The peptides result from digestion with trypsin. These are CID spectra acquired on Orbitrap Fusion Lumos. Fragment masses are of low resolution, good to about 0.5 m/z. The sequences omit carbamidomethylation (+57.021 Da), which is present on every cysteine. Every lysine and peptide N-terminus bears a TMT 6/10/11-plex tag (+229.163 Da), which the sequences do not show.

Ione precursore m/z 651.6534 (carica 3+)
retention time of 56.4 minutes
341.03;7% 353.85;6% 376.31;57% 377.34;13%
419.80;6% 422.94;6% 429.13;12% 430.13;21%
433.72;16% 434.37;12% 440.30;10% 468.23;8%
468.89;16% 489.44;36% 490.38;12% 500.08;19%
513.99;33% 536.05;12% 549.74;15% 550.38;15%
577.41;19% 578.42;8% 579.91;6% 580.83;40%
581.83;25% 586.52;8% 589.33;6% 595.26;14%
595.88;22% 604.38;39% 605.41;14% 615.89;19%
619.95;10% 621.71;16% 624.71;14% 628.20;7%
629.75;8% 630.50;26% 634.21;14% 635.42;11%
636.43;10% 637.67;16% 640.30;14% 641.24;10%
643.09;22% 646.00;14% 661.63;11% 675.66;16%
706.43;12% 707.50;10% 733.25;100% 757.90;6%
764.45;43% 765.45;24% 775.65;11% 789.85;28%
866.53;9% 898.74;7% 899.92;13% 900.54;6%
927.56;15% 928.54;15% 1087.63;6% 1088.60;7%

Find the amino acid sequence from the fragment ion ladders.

Precursor m/z = 651.6534, charge = 3+, neutral mass = 1951.938 Da.

y series, read from the C-terminus, starting from water plus a proton (19.018):
y1 376.31: +357.29 = K(+229.16)
y2 489.44: +113.13 = L/I
y3 604.38: +114.94 = D
y4 764.45: +160.07 = C(+57.02)
y5 927.56: +163.11 = Y
y6 1087.63: +160.07 = C(+57.02)
Spacing between the final y ion and MH+: 865.32 = residues not identified by this step

The b series goes from the N-terminus, and its starting value is a proton (1.007):
b2 440.30: +439.29 = possibly L/I + P, after taking off the terminal +229.16
b3 577.41: +137.11 = H
b4 706.43: +129.02 = E
b5 866.53: +160.10 = C(+57.02)

Putting the steps together: (439.29 Da)HECCYCDLK. This is not a full sequence. L = Leu or Ile.

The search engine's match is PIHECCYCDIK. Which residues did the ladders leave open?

(tmt)-PI weighs 439.300, for the gap of 439.29.
Peptide mass: 1951.936 Da (calculated).

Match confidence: confident
Labelled peaks:
* 376.31 = y1
* 489.44 = y2
* 604.38 = y3
* 764.45 = y4
* 927.56 = y5
* 1087.63 = y6
* 440.30 = b2
* 577.41 = b3
* 706.43 = b4
* 353.85 = b4++
* 866.53 = b5
* 433.72 = b5++
* 513.99 = b6++
* 595.26 = b7++
* 675.66 = b8++
* 733.25 = b9++
* 646.00 = parent-H2O+++
* 377.34 = y1 M+1
* 490.38 = y2 M+1
* 578.42 = b3 M+1
* 605.41 = y3 M+1
* 765.45 = y4 M+1